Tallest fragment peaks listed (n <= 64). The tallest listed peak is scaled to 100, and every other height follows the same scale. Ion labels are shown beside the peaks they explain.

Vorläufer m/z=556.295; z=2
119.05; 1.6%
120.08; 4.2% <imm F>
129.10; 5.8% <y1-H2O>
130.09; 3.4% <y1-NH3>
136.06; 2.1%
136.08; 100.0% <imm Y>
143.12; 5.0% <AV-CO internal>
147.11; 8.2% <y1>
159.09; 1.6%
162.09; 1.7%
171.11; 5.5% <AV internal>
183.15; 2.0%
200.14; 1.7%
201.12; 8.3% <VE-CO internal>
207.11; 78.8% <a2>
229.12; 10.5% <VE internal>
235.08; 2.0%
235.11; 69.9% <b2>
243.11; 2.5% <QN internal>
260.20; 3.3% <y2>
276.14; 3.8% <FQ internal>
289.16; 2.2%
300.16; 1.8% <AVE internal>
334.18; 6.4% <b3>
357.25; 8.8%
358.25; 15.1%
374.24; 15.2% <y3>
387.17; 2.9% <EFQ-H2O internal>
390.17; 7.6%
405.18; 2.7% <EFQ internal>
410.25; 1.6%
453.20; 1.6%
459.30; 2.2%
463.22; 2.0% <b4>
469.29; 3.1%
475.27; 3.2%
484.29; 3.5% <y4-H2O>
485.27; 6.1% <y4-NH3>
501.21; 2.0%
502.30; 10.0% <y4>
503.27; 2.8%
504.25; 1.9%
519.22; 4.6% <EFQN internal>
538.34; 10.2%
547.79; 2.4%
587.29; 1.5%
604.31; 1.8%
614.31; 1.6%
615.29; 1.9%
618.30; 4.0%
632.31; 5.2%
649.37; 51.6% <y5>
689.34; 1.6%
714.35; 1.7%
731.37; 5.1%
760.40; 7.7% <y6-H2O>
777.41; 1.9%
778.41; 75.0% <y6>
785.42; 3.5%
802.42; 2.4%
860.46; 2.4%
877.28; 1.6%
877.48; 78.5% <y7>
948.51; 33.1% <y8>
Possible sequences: {"YAVEFQNIK": "99%"}
Modifications: none
Formula: C52H78N12O15
Protein's organism: Cellulophaga lytica
Order taken from the database: none

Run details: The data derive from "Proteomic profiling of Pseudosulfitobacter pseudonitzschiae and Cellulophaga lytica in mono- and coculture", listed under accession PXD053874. The study covers Cellulophaga lytica and Pseudosulfitobacter pseudonitzschiae. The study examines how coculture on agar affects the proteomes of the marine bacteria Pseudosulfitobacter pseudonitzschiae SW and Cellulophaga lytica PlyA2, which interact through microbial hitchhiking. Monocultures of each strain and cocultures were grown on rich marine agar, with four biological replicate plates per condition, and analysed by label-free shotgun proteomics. Sample conditions: material: cells from agar colonies; medium: RMAR agar (1.2% agar). Cleaved with trypsin. MS/MS on Orbitrap Exploris 480, fragmentation by HCD.